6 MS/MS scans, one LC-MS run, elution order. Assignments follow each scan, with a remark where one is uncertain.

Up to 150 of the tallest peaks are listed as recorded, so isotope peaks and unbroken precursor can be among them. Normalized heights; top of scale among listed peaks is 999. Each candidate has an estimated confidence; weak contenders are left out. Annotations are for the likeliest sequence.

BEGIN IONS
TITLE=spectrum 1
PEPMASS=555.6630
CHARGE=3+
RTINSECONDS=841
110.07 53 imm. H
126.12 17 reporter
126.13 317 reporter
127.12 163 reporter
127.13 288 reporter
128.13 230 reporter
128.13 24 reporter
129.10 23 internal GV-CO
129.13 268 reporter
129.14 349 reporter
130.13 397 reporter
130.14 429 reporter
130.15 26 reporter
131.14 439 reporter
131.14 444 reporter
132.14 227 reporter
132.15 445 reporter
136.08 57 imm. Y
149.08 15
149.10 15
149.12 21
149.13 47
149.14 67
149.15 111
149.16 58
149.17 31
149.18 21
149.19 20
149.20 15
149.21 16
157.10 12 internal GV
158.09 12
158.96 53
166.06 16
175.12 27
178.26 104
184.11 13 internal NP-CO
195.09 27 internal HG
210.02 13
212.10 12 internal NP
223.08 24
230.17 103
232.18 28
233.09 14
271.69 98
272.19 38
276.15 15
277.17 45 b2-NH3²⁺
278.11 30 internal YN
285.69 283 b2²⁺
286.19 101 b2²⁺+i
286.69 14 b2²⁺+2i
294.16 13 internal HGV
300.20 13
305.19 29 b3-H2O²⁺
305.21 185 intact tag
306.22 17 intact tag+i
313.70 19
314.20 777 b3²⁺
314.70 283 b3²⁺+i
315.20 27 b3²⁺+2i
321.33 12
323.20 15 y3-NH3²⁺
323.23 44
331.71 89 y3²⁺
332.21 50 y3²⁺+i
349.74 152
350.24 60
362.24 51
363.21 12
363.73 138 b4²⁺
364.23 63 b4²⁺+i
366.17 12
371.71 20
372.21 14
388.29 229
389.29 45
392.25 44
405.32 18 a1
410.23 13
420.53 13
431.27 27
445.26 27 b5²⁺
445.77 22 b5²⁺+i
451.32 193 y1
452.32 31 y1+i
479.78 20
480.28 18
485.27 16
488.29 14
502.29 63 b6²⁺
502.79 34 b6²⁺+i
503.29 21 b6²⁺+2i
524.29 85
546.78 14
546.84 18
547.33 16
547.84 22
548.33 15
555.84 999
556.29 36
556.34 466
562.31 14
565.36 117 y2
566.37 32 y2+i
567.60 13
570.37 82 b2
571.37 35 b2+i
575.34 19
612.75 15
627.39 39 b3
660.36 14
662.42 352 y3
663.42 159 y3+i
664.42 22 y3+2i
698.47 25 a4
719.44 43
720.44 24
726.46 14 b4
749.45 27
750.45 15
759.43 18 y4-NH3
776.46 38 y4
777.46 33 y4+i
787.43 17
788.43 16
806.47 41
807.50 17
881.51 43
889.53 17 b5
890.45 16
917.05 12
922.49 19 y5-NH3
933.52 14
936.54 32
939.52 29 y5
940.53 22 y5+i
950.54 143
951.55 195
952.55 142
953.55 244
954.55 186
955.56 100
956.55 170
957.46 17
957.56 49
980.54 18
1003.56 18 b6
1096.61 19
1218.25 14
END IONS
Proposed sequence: K(+304.21)HGVYNPNK(+304.21)
ID confidence: tentative, 50%
Next best: (+304.21)-KHGVYNPNK(+304.21), tentative, 40%
Taxon: Mus musculus

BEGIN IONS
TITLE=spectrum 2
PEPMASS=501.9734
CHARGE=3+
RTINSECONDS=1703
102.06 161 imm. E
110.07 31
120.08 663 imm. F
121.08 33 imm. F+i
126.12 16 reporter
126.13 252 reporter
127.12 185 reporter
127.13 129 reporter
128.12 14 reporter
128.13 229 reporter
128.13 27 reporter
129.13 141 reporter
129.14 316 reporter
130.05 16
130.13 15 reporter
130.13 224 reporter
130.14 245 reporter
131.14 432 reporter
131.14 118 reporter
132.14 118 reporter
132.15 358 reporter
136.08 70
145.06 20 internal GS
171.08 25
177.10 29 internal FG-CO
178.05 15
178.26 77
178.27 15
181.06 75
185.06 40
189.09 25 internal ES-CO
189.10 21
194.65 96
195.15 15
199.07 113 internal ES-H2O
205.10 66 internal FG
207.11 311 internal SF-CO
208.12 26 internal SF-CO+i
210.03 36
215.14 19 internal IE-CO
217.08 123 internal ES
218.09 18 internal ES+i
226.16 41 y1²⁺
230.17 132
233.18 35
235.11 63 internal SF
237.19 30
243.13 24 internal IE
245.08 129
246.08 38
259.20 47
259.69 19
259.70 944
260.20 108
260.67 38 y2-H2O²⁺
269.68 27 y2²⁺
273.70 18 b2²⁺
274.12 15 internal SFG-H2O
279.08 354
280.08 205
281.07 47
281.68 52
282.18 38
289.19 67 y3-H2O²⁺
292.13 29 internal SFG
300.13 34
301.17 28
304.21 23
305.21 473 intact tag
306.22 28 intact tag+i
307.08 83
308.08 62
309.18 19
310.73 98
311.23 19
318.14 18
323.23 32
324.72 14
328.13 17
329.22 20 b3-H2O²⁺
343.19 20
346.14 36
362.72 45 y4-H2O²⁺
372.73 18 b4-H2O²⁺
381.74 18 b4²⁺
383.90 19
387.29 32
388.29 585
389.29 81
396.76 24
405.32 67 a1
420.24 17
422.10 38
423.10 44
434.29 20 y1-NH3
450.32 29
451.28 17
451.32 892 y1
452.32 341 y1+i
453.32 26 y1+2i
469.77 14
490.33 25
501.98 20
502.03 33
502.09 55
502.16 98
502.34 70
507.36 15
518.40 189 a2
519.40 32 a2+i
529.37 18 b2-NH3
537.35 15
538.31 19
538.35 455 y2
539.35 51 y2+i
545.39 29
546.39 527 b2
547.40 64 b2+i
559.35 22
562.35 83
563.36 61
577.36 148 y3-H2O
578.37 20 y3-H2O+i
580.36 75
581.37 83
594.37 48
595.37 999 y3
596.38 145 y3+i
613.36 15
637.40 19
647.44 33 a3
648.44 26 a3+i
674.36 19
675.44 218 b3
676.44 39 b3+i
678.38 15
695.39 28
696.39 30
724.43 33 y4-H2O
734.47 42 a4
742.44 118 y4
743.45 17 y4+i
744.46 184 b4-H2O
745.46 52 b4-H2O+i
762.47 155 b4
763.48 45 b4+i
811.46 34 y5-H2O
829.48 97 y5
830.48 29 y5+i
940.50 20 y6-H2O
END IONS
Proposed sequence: K(+304.21)IESFGSK(+304.21)
ID confidence: fairly confident, 85%
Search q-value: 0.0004
Taxon: Mus musculus
Residues whose order the peaks leave open: K1-I2

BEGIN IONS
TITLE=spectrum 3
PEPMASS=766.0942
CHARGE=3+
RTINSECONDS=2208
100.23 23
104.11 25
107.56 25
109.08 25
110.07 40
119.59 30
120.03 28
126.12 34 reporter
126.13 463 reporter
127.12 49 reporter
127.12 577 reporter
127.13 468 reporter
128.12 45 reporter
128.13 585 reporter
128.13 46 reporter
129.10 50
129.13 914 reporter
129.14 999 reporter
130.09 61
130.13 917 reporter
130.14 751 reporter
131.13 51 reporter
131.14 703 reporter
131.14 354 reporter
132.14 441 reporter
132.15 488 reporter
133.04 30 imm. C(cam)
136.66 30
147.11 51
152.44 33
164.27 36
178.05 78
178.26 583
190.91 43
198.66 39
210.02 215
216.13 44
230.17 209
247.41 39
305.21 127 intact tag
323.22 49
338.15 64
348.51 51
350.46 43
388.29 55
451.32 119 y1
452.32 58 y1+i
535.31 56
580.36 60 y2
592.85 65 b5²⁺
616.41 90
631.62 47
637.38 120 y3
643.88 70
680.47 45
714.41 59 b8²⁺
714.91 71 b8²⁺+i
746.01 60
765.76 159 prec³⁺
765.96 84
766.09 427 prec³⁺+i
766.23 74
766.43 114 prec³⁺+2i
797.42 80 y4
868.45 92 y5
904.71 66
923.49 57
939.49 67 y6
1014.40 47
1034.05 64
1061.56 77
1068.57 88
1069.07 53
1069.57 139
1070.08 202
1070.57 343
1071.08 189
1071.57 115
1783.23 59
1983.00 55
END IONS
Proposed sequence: (+304.21)-GFNK(+304.21)ETAAAC(+57.02)GEK(+304.21) selected as M+1
ID confidence: confident, 99%
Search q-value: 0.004
Taxon: Mus musculus
Residues whose order the peaks leave open: G1-E5, T6-A7

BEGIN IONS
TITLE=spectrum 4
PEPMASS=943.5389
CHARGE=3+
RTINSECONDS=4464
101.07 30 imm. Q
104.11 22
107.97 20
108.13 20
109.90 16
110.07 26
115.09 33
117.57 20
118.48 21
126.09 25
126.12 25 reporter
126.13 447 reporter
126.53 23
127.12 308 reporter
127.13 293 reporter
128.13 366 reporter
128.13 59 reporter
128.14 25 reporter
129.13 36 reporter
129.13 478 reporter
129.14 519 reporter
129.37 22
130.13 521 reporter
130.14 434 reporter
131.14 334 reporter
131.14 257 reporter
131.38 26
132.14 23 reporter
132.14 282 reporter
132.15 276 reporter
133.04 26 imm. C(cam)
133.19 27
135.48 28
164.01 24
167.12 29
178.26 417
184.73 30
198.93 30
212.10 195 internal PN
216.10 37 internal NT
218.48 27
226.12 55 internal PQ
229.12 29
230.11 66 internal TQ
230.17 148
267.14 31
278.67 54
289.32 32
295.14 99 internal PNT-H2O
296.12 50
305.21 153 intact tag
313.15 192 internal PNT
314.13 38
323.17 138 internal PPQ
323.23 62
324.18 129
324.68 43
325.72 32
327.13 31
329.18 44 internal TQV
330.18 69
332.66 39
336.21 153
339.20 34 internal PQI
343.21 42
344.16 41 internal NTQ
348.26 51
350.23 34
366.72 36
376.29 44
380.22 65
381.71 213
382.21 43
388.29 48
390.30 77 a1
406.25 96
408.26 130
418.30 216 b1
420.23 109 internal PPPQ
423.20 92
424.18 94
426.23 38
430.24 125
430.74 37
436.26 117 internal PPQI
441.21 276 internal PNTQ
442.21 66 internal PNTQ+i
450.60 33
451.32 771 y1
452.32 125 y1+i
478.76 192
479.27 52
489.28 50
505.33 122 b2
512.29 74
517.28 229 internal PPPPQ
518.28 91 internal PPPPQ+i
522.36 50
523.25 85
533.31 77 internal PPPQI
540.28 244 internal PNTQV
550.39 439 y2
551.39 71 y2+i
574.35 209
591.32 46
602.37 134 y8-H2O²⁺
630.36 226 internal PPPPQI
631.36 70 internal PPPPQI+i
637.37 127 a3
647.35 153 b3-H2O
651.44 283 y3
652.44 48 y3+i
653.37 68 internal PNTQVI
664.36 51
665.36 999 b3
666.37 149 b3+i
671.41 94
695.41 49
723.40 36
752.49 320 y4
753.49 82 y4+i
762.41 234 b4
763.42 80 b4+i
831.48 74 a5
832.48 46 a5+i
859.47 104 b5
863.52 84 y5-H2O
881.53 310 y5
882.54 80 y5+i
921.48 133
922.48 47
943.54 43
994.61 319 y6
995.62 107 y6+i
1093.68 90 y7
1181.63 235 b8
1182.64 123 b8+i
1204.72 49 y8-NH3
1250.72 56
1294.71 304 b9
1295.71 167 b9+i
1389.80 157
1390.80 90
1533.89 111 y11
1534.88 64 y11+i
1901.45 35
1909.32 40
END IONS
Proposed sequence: (+304.21)-ISC(+57.02)PPPPQIPNTQVIETTVK(+304.21) selected as M+1
ID confidence: confident, 99%
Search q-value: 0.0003
Taxon: Mus musculus
Residues whose order the peaks leave open: P6-Q8, P10-Q13

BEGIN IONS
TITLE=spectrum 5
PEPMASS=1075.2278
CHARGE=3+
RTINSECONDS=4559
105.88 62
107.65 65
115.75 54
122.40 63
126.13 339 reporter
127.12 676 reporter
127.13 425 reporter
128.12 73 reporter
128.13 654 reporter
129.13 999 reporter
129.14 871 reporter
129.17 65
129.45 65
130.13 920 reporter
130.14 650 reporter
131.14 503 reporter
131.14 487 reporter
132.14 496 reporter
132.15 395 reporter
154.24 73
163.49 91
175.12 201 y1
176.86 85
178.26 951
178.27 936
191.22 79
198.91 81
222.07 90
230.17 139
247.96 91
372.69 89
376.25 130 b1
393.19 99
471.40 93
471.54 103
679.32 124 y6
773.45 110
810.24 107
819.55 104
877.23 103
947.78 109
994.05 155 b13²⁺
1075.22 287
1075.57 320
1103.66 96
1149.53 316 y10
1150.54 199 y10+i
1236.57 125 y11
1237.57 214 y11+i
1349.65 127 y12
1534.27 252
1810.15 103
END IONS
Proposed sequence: (+304.21)-AFSTSVSK(+304.21)QEAELSPEMISSGSWR selected as M+1
ID confidence: fairly confident, 90%
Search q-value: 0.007
Taxon: Mus musculus
Residues whose order the peaks leave open: F2-E12, P15-I18, S19-W23

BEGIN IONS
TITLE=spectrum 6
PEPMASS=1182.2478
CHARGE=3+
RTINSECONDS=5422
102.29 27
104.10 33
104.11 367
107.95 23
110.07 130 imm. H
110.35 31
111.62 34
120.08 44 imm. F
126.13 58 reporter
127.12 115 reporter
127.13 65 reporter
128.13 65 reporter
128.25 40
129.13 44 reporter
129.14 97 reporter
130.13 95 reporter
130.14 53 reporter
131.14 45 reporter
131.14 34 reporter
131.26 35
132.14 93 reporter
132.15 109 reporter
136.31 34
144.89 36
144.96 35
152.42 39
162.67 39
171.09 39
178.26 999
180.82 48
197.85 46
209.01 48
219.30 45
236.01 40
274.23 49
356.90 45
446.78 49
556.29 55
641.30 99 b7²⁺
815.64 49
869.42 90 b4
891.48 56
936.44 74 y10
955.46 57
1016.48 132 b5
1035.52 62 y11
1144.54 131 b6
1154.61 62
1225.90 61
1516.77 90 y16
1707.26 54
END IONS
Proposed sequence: (+304.21)-FC(+57.02)QEFQHYPAMGGVAPQ(+0.98)ALAVAASGPGSSFR selected as M+1
ID confidence: tentative, 45%
Next best: (+304.21)-FC(+57.02)QEFQHYPAMGGVAPQALAVAASGPGSSFR selected as M+2, doubtful, 10%

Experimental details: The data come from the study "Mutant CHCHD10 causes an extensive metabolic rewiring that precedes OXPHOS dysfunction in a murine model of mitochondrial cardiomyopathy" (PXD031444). The biological source of the sample is Mus musculus. Digestion protease: trypsin. Note that the data were acquired on Orbitrap Fusion Lumos with HCD fragmentation.